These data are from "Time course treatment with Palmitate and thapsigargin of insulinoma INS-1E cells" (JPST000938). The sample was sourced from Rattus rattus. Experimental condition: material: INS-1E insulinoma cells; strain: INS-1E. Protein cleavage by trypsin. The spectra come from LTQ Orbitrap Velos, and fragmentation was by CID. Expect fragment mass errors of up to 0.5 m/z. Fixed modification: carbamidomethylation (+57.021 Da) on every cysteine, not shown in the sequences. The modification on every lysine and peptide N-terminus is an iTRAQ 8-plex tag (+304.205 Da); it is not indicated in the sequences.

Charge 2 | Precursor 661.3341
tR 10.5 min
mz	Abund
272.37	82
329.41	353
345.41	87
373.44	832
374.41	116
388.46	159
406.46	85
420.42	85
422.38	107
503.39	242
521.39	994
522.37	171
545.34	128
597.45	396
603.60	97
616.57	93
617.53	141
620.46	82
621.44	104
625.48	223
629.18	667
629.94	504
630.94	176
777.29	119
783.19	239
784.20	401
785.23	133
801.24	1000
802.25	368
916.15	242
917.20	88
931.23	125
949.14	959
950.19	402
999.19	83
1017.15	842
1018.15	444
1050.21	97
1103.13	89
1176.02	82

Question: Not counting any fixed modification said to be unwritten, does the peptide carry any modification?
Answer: The answer is no.

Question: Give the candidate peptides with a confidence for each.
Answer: TDQQGDTPR
Posterior probability: 98%

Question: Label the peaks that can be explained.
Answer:
b2 521.39
b2 isotope 522.37
y5 545.34
a3 621.44
b4 777.29
y7-H2O 783.19
y7 801.24
y7 isotope 802.25
y8 916.15
y8 isotope 917.20
b6-H2O 931.23
b6 949.14
b6 isotope 950.19
b7 1050.21

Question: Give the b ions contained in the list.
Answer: b2, b4, b6 and b7.